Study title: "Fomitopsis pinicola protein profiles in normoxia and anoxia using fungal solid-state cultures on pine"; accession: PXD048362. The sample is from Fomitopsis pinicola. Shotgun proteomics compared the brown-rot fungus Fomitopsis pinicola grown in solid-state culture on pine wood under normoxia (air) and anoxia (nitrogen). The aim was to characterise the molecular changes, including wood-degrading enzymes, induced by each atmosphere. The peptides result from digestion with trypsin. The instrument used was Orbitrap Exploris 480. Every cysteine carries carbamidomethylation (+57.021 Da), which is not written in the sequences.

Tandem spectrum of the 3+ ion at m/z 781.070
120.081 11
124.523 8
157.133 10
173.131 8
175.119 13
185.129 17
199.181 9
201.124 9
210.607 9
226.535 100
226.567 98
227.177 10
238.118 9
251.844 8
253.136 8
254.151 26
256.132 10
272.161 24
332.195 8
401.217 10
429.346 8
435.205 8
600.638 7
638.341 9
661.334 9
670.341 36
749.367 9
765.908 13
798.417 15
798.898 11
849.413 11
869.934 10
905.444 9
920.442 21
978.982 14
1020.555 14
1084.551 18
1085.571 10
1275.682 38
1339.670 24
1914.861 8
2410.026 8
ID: LASIFAGSPSAPGTPVHSIQTM[Oxidation]R, 0.90
Modified residues: oxidation on M22
Chemical formula: C102H165N29O32S
Calculated mass: 2340.1896 Da
Observed mass: 2340.188 Da
Order taken from the database: L1-A2, G7-P9, S10-A11, P12-T14, P15-M22
Explained peaks:
1275.682 → y12-CH4SO
670.341 → y12++
254.151 → b3-H2O
272.161 → b3
1339.670 → y12
1084.551 → y9
185.129 → b2
1020.555 → y9-CH4SO
978.982 → y19++
175.119 → y1
120.081 → imm. F
869.934 → y17++
157.133 → a2
749.367 → y14++
905.444 → y18++
638.341 → y12-CH4SO++
661.334 → y12-H2O++
332.195 → int IFA